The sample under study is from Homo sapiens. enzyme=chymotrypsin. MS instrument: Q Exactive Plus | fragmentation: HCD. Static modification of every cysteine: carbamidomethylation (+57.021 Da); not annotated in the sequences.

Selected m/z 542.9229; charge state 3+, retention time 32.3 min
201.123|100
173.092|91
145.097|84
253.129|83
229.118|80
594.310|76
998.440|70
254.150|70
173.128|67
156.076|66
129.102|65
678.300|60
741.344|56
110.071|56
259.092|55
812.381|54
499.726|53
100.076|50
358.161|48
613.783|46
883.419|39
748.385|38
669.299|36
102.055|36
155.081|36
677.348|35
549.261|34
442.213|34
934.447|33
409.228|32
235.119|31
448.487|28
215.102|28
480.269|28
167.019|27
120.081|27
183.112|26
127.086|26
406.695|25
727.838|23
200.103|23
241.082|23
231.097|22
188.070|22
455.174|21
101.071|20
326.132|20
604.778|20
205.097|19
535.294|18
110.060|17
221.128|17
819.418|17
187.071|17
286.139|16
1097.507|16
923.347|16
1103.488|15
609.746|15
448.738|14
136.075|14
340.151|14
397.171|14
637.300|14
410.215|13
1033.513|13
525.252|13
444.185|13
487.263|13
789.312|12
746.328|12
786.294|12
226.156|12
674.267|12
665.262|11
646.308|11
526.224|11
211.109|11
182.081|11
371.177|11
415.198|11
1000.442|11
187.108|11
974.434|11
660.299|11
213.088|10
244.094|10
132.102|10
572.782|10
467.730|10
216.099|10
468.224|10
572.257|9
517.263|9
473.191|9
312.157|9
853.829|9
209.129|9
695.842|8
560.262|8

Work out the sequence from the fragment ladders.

Taking the precursor at m/z 542.9229 with its charge of 3+, we get a neutral mass of 1625.747 Da.

Here is the y series, read from the C-terminus and starting from water plus a proton (19.018):
y1 156.076: +137.058 = H
y2 253.129: +97.053 = P
y3 409.228: +156.099 = R
y4 480.269: +71.041 = A
y5 594.310: +114.041 = N
y6 741.344: +147.034 = M(+15.99)
y7 812.381: +71.037 = A
y8 883.419: +71.038 = A
y9 998.440: +115.021 = D
y10 1097.507: +99.067 = V
Whole peptide (MH+) minus the last y ion: 529.25 = a stretch of undetermined residues

Putting the steps together: [529.25 Da]VDAAM[Oxidation]NARPH. This is not a full sequence.

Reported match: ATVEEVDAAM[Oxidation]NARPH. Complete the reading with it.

The gap of 529.25 is ATVEE, calculated 529.238.
Its calculated mass is 1625.747 Da, and the precursor gives 1625.747.

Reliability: 0.99
Assigned peaks:
102.055	immonium E
110.071	immonium H
145.097	a2
155.081	b2-H2O
156.076	y1
173.092	b2
173.128	int(TV-CO)
183.112	int(TV-H2O)
187.071	int(DA)
187.108	int(VD-CO)
201.123	int(TV)
211.109	int(VE-H2O)
215.102	int(VD)
229.118	int(VE)
231.097	int(EE-CO)
235.119	y2-H2O
241.082	int(EE-H2O)
253.129	y2
254.150	b3-H2O
259.092	int(EE)
286.139	int(VDA)
340.151	int(VEE-H2O)
358.161	int(VEE)
371.177	y6(2+)
406.695	y7(2+)
409.228	y3
410.215	y8-CH4SO(2+)
442.213	y8(2+)
467.730	y9-CH4SO(2+)
473.191	int(EEVD)
480.269	y4
499.726	y9(2+)
517.263	y10-CH4SO(2+)
549.261	y10(2+)
594.310	y5
604.778	y11-H2O(2+)
613.783	y11(2+)
646.308	y12-CH4SO(2+)
669.299	y12-H2O(2+)
677.348	y6-CH4SO
678.300	y12(2+)
695.842	y13-CH4SO(2+)
727.838	y13(2+)
741.344	y6
748.385	y7-CH4SO
812.381	y7
819.418	y8-CH4SO
883.419	y8
934.447	y9-CH4SO
998.440	y9
1033.513	y10-CH4SO
1097.507	y10